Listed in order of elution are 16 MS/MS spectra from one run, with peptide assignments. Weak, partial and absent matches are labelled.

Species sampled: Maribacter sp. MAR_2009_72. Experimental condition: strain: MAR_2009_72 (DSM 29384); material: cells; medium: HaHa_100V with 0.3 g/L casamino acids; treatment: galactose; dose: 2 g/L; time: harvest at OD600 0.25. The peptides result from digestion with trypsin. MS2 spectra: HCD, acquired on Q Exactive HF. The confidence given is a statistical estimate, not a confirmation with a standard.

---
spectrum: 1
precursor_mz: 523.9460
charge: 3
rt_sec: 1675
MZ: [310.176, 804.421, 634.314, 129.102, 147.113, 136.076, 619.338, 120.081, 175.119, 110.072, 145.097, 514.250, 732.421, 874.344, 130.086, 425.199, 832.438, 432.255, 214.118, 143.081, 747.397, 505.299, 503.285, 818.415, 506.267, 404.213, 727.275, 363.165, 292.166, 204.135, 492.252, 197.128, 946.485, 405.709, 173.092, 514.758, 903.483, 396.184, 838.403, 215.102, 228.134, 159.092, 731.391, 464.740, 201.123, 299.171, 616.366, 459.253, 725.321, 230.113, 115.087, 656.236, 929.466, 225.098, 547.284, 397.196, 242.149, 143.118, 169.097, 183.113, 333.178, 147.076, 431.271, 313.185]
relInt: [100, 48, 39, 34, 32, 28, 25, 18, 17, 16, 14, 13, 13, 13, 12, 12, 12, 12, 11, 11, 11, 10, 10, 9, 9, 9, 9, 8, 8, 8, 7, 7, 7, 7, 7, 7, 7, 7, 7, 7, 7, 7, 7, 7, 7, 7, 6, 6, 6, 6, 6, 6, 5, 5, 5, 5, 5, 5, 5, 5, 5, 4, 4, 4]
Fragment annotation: y1 147.11; y5 505.30; y6 619.34; y6^2 310.18; y7 732.42; b6 725.32; b6^2 363.17; b7 838.40; y1-18 129.10; y1-17 130.09; y4-17^2 201.12; Imm-H 110.07
Best candidate: HKN[+0.9840]TQDLLNSATVK
Probability correct: 55%
Could also be: HKNTQ[+0.9840]DLLNSATVK (20%)

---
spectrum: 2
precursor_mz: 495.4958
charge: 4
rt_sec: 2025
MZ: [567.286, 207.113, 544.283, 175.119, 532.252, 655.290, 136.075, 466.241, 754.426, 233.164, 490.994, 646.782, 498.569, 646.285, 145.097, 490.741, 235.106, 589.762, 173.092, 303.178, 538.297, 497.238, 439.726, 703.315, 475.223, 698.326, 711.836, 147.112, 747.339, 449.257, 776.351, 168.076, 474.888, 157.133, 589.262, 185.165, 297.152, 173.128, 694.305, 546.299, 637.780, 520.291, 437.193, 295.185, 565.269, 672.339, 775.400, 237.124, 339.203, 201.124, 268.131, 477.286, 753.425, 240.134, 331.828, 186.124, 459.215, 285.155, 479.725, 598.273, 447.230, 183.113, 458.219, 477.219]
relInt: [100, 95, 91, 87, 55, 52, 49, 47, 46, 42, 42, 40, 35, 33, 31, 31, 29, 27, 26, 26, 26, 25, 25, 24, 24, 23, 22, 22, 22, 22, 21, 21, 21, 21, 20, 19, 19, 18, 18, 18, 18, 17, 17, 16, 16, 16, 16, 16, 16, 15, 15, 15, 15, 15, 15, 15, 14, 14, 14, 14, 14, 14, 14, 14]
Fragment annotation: y1 175.12; y4^2 297.15; y6^2 439.73; y7^2 497.24; y7^3 331.83; y9^2 598.27; y10^2 655.29; y10^3 437.19; y11^2 711.84; y11^3 474.89; y12^2 747.34; y12^3 498.57; y13^3 532.25; y14^3 565.27; b3 285.16; y9-18^2 589.26; y9-17^2 589.76; y10-18^2 646.29; y10-17^2 646.78; y11-17^2 703.32; b2-18 168.08; b3-17 268.13; b6-18 538.30; parent-18^4 490.74; parent-17^4 490.99; internal TA-28 145.10; internal TA 173.09; internal VT-28 173.13; internal VT-18 183.11; internal VT 201.12; y11^3 iso1 475.22
Best candidate: QGVVTAINSDDREMMRR at M+1
Probability correct: 99%

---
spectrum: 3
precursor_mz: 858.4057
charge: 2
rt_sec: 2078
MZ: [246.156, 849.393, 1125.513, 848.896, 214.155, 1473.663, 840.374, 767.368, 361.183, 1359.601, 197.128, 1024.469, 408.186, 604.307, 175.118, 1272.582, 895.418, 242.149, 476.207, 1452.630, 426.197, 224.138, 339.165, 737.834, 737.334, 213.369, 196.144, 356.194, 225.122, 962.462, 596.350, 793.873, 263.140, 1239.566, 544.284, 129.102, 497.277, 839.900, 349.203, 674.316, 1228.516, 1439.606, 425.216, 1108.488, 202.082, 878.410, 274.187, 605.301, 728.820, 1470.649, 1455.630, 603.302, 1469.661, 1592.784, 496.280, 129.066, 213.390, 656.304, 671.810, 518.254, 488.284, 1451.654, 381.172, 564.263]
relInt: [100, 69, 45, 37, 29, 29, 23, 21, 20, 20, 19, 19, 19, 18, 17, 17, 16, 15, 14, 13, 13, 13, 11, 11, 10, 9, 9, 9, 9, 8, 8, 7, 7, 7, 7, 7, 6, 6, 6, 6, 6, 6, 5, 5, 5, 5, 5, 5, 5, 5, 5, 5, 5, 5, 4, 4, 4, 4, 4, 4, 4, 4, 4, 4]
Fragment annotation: y1 175.12; y2 246.16; y3 361.18; y4 476.21; y5 604.31; y6 767.37; y7 895.42; y8 1024.47; y9 1125.51; y10 1272.58; y11 1359.60; y12 1473.66; y12^2 737.33; y13^2 793.87; b2 242.15; b3 356.19; b12 1469.66; y7-17 878.41; y9-17 1108.49; y12-18 1455.63; y12-17^2 728.82; b2-18 224.14; b2-17 225.12; b3-17 339.17; b4-18 425.22; b4-17 426.20; b6-17 674.32; b12-18 1451.65; b12-17 1452.63; a2 214.16; parent-18^2 848.90; parent-17^2 849.39; internal NS 202.08; y12^2 iso1 737.83
Best candidate: QLNSFTEQYKDDAR at M+1
Probability correct: 99%

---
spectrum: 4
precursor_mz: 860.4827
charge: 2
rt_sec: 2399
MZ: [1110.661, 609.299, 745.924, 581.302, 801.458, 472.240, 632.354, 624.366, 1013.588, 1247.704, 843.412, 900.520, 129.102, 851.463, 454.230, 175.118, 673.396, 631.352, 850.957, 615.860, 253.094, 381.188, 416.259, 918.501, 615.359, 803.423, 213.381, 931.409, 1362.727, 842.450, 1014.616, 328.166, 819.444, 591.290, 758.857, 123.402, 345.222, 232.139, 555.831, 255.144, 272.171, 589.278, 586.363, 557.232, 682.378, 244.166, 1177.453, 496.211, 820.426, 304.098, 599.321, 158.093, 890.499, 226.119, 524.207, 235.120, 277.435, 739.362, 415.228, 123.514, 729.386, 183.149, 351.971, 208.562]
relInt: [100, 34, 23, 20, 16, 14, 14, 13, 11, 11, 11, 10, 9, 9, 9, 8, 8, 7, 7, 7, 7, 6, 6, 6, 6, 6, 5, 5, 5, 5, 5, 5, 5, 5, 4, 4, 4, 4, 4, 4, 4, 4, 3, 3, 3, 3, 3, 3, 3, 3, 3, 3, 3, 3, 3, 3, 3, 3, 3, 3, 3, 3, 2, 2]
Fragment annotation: y1 175.12; y2 232.14; y3 345.22; y4 416.26; y6 586.36; y7 673.40; y8 801.46; y9 900.52; y11 1110.66; y11^2 555.83; y12 1247.70; y12^2 624.37; y13 1362.73; y14^2 745.92; y15^2 803.42; b4 472.24; b5 609.30; b7 819.44; b8 918.50; y1-17 158.09; y12-18^2 615.36; y12-17^2 615.86; b4-18 454.23; b5-18 591.29; a5 581.30; parent-17^2 851.46; internal HP 235.12; internal DH 253.09; internal KDH 381.19; internal DKDH 496.21
Best candidate: IDKDHPLVQSGIALGR at M+1
Probability correct: 99%

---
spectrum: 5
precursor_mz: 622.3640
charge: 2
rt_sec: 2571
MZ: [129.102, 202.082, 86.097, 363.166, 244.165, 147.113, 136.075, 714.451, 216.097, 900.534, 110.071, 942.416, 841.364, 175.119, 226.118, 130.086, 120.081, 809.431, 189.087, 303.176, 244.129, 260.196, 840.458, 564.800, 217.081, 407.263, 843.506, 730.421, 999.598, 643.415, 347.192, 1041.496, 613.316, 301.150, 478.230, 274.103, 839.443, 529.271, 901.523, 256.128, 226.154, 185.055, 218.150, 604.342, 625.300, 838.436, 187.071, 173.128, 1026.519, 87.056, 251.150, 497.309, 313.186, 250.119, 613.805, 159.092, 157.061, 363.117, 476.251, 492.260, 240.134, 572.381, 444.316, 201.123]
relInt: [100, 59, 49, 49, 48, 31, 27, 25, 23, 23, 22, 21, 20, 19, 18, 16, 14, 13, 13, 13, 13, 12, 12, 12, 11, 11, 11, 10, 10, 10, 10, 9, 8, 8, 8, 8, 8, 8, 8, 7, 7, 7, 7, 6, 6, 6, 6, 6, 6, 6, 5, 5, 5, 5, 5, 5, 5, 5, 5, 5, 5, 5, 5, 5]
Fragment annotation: y1 147.11; y2 260.20; y6 730.42; y7 843.51; y9 999.60; b2 244.13; b3 301.15; y1-18 129.10; y1-17 130.09; b2-18 226.12; Imm-L/I 86.10; Imm-H 110.07; Imm-F 120.08
Best candidate: DKGVLFSVHLK at M+1
Probability correct: 99%

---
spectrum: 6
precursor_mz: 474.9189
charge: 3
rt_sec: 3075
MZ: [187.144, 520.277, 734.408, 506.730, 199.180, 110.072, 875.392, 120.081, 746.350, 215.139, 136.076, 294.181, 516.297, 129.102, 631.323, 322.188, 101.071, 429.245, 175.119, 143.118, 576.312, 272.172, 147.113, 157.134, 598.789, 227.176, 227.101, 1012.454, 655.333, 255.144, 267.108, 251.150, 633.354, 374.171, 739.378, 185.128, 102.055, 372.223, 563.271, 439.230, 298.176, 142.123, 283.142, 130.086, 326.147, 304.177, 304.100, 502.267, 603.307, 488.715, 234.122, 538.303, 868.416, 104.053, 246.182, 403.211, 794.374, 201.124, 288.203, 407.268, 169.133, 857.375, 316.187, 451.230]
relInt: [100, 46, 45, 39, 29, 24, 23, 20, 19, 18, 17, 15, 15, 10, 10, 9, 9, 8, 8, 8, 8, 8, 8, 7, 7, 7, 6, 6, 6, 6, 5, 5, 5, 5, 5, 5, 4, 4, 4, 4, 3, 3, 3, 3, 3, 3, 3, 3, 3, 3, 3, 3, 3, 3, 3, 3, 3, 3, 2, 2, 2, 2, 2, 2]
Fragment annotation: y1 175.12; y2 272.17; y3 403.21; y4 516.30; y5 631.32; y6 746.35; y7 875.39; y8 1012.45; y8^2 506.73; y9^2 563.27; y10^2 598.79; y11^2 655.33; b2 227.18; y2-17 255.14; y7-18 857.38; a2 199.18; internal ALH 322.19; internal ALHE 451.23; Imm-E 102.06; Imm-M 104.05; Imm-H 110.07
Best candidate: LLALHEN[+0.9840]DLMPR
Probability correct: 99%

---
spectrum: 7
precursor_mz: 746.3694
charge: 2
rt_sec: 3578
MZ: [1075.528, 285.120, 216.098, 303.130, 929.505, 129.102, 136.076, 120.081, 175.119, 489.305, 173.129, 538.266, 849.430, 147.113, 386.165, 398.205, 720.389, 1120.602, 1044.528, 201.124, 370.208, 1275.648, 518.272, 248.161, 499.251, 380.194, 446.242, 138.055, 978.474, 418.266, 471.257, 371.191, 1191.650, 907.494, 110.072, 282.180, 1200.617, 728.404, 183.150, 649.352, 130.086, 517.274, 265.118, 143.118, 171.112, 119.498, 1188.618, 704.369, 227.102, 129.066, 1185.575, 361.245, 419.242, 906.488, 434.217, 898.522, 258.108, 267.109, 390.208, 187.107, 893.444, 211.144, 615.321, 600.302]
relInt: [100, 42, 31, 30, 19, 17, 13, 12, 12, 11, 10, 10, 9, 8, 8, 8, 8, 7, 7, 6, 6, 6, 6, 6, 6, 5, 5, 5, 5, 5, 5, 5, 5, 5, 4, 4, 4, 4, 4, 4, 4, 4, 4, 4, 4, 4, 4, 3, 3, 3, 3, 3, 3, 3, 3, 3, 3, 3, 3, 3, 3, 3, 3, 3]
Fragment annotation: y1 175.12; y3 419.24; y5 649.35; y6 720.39; y7 849.43; y8 978.47; y9 1075.53; y9^2 538.27; y10 1188.62; y11 1275.65; b2 216.10; b3 303.13; b3-18 285.12; b4-18 398.21; internal SL-28 173.13; internal LP-28 183.15; internal SL 201.12; internal LP 211.14; internal PE 227.10
Best candidate: TNSLPEEAMVMIR at M+1
Probability correct: 99%

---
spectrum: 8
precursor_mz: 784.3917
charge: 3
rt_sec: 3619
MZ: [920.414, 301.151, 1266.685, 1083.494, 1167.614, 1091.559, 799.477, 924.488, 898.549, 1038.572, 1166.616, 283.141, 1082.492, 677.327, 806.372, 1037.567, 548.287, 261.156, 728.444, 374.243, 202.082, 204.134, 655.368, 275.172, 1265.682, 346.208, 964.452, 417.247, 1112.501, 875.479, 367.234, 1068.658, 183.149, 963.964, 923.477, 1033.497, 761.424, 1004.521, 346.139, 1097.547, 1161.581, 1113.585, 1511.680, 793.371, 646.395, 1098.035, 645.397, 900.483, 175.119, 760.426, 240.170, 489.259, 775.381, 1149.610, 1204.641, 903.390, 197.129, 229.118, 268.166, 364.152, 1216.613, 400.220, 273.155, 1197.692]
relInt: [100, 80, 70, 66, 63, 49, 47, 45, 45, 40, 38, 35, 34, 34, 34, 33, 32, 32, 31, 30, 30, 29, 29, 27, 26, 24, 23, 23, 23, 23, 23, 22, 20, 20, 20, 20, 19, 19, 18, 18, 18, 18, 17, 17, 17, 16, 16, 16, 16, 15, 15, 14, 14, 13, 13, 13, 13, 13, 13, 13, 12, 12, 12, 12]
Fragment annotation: y2 204.13; y3 275.17; y4 346.21; y5 417.25; y6 548.29; y7 677.33; y8 806.37; y9 920.41; y10 1033.50; y14 1511.68; y18^2 963.96; y21^2 1097.55; b12 1216.61; y5-17 400.22; y9-17 903.39; internal GPI 268.17; internal VGPI 367.23
Best candidate: GVGPITSVKFDDTINEEMAAAGK at M+1
Probability correct: 99%

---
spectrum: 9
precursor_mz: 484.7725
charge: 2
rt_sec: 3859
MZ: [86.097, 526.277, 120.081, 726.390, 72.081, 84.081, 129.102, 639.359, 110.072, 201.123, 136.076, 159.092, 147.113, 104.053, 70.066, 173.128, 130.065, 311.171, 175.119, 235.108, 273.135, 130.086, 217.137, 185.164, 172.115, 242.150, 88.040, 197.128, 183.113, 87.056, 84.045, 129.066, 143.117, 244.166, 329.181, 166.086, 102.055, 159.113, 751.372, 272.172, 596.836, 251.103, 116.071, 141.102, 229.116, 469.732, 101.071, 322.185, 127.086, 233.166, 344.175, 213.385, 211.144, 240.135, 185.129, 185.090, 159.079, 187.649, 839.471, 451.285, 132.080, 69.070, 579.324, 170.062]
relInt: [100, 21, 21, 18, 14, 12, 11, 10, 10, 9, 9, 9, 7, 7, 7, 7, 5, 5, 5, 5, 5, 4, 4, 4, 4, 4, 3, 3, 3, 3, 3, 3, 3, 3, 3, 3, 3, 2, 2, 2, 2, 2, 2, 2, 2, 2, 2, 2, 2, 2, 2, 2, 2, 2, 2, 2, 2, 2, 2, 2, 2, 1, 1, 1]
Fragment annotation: y1 166.09; y2 322.19; y4 526.28; y5 639.36; y6 726.39; y7 839.47; b2 129.07; b3 242.15; b4 329.18; b4-18 311.17; a2 101.07; internal LS-28 173.13; internal LS-18 183.11; internal LS 201.12; Imm-L/I 86.10; Imm-F 120.08
Best candidate: AGLSLGFRF at M+1
Probability correct: 85%

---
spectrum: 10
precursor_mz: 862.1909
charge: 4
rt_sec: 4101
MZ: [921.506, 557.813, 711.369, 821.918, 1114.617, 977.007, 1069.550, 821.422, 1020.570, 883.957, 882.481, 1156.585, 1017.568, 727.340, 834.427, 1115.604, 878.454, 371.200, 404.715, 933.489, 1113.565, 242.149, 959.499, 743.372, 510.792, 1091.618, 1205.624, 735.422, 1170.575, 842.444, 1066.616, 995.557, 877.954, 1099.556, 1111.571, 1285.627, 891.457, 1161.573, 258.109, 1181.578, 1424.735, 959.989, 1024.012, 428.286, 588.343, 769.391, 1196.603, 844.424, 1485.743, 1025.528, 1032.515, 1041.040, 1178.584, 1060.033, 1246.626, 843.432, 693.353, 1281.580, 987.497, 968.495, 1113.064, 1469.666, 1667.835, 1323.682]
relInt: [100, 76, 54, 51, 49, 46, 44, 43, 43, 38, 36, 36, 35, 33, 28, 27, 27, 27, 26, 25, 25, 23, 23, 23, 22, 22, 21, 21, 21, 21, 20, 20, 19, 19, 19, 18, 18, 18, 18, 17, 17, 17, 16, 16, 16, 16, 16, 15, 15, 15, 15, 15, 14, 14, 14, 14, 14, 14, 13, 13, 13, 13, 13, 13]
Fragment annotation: y5 727.34; y8 1099.56; y9 1156.59; y10 1285.63; y12 1485.74; y12^2 743.37; y14^2 821.42; y15^2 877.95; y16^2 959.50; y17^2 1024.01; y25^3 987.50; b3 242.15; y14^2 iso1 821.92; y15^2 iso1 878.45
Best candidate: LGAELTELKQDQAEYIGVTVEGPFKPEYYR at M+2
Probability correct: 80%
Could also be: LGAELTELKQDQ[+0.9840]AEYIGVTVEGPFKPEYYR at M+1 (5%)

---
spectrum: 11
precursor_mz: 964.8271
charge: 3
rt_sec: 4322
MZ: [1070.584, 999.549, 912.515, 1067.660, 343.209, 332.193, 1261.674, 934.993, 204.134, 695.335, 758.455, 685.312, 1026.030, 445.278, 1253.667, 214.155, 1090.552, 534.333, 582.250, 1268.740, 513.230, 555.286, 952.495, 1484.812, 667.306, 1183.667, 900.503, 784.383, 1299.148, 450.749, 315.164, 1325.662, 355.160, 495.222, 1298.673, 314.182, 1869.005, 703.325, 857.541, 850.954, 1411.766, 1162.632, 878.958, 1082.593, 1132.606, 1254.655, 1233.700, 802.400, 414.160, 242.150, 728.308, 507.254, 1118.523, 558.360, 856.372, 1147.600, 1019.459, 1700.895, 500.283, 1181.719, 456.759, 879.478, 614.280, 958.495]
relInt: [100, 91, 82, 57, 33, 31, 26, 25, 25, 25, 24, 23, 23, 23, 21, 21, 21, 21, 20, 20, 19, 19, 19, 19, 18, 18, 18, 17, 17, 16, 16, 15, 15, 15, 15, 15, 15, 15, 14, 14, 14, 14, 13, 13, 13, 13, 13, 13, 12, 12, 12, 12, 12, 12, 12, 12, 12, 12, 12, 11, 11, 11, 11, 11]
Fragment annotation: y6 758.46; y9 1067.66; y9^2 534.33; y10 1181.72; y11 1268.74; y13 1484.81; y16^2 878.96; y17^2 952.50; y18^2 1026.03; y19^2 1090.55; y23^2 1325.66; b2 242.15; b5-17 582.25; b6-17 695.34; b9-17 1118.52; a2 214.16; parent-18^3 958.50
Best candidate: QLENNLEFFSNASESNPLVQDVIKR at M+1
Probability correct: 85%

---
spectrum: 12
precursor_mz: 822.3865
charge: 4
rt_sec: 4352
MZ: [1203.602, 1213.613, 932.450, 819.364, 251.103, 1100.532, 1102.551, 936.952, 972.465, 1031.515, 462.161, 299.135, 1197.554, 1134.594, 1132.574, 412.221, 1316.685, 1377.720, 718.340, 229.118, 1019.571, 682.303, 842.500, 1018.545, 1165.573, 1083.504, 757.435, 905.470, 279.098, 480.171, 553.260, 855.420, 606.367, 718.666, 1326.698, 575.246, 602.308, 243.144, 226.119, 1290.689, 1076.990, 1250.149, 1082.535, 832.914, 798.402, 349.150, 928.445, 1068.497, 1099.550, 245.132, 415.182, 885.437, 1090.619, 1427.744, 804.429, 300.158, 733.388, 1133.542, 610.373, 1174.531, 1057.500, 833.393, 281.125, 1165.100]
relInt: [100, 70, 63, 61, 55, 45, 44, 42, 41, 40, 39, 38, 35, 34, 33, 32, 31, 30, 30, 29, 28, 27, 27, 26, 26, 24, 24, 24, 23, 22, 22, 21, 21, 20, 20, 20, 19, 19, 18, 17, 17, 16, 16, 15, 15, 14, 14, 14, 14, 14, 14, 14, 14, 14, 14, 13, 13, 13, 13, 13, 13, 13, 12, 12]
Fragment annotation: y5 553.26; y6 682.30; y7 819.36; y8 932.45; y9 1031.52; y10 1102.55; y11 1203.60; y11^2 602.31; y12 1316.69; y15^2 832.91; y19^2 1076.99; y19^3 718.34; y22^2 1197.55; y25^3 928.45; b3 300.16; b4 415.18; y19-17^2 1068.50; internal SFN 349.15
Best candidate: ADIDSFNKPGSPEDM[+15.9949]SNFITAVIHEGSFDK at M+2
Probability correct: 85%

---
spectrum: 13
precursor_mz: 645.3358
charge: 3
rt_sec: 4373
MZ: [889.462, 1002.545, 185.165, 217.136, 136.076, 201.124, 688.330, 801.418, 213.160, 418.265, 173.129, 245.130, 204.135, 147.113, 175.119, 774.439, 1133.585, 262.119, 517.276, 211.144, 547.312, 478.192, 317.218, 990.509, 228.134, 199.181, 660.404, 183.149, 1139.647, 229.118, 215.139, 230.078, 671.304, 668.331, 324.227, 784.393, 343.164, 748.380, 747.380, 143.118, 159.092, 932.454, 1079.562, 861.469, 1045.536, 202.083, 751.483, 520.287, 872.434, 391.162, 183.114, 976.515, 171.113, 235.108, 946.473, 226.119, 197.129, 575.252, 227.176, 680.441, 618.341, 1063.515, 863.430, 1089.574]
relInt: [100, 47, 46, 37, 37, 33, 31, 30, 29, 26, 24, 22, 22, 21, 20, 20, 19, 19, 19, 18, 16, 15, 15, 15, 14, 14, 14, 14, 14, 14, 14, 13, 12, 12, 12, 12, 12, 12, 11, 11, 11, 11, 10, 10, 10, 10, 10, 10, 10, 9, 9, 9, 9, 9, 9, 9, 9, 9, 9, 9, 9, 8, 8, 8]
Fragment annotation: y1 147.11; y2 204.14; y3 317.22; y4 418.27; y5 547.31; y7 774.44; y8 889.46; y9 1002.55; y10 1133.59; b2 262.12; b3 391.16; b4 478.19; b5 575.25; b6 688.33; b7 801.42; b8 932.45; b9 1045.54; y4-17^2 201.12; y8-17 872.43; b6-17 671.30; b7-17 784.39; internal LG-28 143.12; internal LG 171.11; internal PI-28 183.15; internal TL-18 197.13; internal II-28 199.18; internal N[+0.9840]N-28 202.08; internal PI 211.14; internal TL 215.14; internal IM-28 217.14; internal II 227.18; internal NL 228.13; internal LN[+0.9840] 229.12; internal N[+0.9840]N 230.08; internal IM 245.13; internal PII 324.23; internal LN[+0.9840]N 343.16
Best candidate: FNESPIIMLN[+0.9840]NLETLGK
Probability correct: 90%
Could also be: FNESPIIMLNN[+0.9840]LETLGK (5%)

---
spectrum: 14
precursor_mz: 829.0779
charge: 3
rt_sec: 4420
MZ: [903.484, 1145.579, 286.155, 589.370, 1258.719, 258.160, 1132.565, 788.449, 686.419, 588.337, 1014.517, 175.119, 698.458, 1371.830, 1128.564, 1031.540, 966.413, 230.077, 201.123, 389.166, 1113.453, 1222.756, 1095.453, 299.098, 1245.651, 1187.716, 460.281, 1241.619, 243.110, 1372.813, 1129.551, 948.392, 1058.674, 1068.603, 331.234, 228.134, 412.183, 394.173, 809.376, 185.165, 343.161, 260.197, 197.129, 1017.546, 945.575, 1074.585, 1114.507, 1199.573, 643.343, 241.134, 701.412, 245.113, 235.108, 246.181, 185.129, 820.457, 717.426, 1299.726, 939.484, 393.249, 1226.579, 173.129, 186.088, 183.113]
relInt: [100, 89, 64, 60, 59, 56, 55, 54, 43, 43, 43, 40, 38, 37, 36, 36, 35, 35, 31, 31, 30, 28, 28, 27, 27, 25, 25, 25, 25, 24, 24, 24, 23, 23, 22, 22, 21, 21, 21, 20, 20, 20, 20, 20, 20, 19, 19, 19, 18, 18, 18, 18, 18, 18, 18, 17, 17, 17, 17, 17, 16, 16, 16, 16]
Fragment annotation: y2 260.20; y3 331.23; y4 460.28; y5 588.34; y6 701.41; y7 788.45; y8 903.48; y9 1031.54; y10 1145.58; b2 201.12; b9 966.41; b10 1113.45; b11 1226.58; y5-17^2 286.16; y9-17 1014.52; y10-17 1128.56; y11-17 1241.62; b2-18 183.11; b9-18 948.39; b10-18 1095.45; a2 173.13; internal AI 185.13; internal LN 228.13; internal NQ 243.11; internal SETA 389.17
Best candidate: LSETAN[+0.9840]GEYFLLNQDSIQEAIK at M+1
Probability correct: 90%

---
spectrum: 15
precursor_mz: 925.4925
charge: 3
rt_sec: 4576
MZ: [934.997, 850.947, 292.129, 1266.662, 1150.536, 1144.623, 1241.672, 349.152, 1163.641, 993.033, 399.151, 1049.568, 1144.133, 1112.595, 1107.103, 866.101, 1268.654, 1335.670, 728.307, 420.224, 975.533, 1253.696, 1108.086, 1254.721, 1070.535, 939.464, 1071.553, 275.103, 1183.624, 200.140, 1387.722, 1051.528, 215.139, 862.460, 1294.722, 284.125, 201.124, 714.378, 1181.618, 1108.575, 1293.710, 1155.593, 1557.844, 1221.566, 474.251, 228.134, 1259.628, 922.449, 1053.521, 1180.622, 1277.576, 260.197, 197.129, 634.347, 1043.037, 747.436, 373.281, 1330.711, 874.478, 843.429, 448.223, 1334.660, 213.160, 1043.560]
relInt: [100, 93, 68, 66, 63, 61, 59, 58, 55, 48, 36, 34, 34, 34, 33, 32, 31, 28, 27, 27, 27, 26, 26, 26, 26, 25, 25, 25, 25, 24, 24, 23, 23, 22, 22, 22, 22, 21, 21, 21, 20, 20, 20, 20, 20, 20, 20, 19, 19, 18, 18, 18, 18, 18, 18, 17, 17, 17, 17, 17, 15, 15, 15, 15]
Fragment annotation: y2 260.20; y3 373.28; y8 874.48; y11 1144.62; y12 1259.63; y13 1387.72; y15 1557.84; y19^2 993.03; y20^2 1049.57; y21^2 1107.10; y22^2 1163.64; y24^2 1241.67; b2 292.13; b3 349.15; b4 448.22; b2-17 275.10; a4 420.22
Best candidate: YQGVLDLGEQLGIKDGNVTVEGDILK at M+1
Probability correct: 99%

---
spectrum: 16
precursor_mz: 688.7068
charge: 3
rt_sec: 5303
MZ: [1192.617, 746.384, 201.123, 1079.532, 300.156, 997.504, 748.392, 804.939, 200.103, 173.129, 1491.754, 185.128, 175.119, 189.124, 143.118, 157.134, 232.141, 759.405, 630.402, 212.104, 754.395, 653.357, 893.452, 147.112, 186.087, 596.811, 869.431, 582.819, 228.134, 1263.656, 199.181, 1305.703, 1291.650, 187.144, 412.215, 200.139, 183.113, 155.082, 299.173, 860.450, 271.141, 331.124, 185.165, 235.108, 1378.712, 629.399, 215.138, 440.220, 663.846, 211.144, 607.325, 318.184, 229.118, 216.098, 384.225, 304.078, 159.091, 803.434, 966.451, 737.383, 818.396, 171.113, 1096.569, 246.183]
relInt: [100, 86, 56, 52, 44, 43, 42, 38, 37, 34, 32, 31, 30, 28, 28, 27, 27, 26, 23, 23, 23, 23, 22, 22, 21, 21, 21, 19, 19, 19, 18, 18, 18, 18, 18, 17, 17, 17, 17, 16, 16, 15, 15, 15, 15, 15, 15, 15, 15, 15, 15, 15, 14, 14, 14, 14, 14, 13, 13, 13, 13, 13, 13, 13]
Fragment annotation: y2 189.12; b2 201.12; b10 1079.53; b11 1192.62; b11^2 596.81; b12 1305.70; b12^2 653.36; b14 1491.75; b14^2 746.38; y2-18 171.11; b2-18 183.11; b14-18^2 737.38; a2 173.13; internal AQA 271.14; internal GLE 300.16; internal IAQA 384.23
Best candidate: ISVGLEHIDDIIADIAQALG at M+1
Probability correct: 90%